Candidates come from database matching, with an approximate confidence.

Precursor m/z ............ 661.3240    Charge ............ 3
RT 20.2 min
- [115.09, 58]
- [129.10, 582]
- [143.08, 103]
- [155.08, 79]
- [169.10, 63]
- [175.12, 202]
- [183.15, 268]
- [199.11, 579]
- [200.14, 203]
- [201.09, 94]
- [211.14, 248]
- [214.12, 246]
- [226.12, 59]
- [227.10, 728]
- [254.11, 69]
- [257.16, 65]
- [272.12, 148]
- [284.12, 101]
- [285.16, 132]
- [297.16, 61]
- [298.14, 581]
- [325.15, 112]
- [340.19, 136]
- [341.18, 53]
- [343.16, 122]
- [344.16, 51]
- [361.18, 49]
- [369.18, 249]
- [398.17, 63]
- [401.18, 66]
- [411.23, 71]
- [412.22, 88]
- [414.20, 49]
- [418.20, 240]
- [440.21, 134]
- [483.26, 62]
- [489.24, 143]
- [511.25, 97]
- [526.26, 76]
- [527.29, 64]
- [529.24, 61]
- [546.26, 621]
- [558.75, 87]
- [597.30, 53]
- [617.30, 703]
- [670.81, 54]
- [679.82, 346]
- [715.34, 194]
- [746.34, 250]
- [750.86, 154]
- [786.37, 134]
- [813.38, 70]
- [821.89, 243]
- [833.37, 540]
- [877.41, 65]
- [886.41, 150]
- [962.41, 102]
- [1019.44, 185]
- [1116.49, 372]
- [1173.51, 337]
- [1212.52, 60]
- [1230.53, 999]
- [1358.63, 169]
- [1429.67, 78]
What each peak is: 175.12 = y1, 361.18 = y3, 418.20 = y4, 489.24 = y5, 546.26 = y6, 617.30 = y7, 746.34 = y8, 833.37 = y9, 962.41 = y10, 1019.44 = y11, 1116.49 = y12, 558.75 = y12(2+), 1173.51 = y13, 1230.53 = y14, 1358.63 = y15, 679.82 = y15(2+), 1429.67 = y16, 715.34 = y16(2+), 750.86 = y17(2+), 786.37 = y18(2+), 821.89 = y19(2+), 886.41 = y20(2+), 211.14 = b2, 340.19 = b3, 411.23 = b4, 344.16 = y3-17, 401.18 = y4-17, 529.24 = y6-17, 1212.52 = y14-18, 670.81 = y15-18(2+), 813.38 = y19-17(2+), 877.41 = y20-18(2+), 183.15 = a2, 115.09 = int AA-28, 143.08 = int AA, 155.08 = int GP, 199.11 = int PE-28, 200.14 = int AK, 201.09 = int EA, 214.12 = int AAA, 227.10 = int PE, 254.11 = int EAA-18, 257.16 = int AKG, 272.12 = int EAA, 284.12 = int PGE, 285.16 = int AAAA, 298.14 = int PEA, 343.16 = int EAAA, 369.18 = int PEAA, 440.21 = int PEAAA, 511.25 = int PEAAAA
Sequences that fit:
1. LPEAAAAKGGPGESEAGAGGER | 99%
PTMs: none
Monoisotopic mass: 1980.9501 Da
Matched intensity: 89%

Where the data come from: Fragmentation | HCD. The peptides are synthetic standards.